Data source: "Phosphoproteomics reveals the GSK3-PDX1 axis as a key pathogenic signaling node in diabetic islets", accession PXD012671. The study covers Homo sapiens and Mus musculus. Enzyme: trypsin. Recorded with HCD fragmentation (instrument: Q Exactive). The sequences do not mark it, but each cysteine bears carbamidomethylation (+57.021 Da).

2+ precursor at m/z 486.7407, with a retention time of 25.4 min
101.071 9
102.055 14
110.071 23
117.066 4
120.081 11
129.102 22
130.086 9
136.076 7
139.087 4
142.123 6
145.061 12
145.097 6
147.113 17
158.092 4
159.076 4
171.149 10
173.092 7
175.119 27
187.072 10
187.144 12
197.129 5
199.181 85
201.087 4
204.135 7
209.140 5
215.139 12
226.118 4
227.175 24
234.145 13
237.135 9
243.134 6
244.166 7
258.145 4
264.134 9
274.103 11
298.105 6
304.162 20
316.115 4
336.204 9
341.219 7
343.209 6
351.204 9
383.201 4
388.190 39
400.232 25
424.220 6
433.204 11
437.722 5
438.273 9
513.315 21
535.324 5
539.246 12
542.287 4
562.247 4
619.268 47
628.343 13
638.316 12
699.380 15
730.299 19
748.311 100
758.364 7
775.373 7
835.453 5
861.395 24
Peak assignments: 175.12 y1 +R, 343.21 y3 +PA, 400.23 y4 +G, 513.32 y5 +L, 628.34 y6 +D, 699.38 y7 +A, 145.06 b2 +SG, 274.10 b3 +E, 158.09 y1-NH3, 383.20 y4-NH3, 117.07 a2, 102.06 imm(E)
Top candidate: SGEADLGPAR - 99%
PTMs: none; Molecular formula: C39H65N13O16; Calculated monoisotopic mass: 971.4672 Da; Mass error: -0.4 ppm; Explained intensity: 18%; Bond coverage: 7 of 9; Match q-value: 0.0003; Source protein: Protein BNIP5 (BNIP5, P0C671); Neutral mass: 971.467 Da; Stretches of unproven order: S1-G2, P8-A9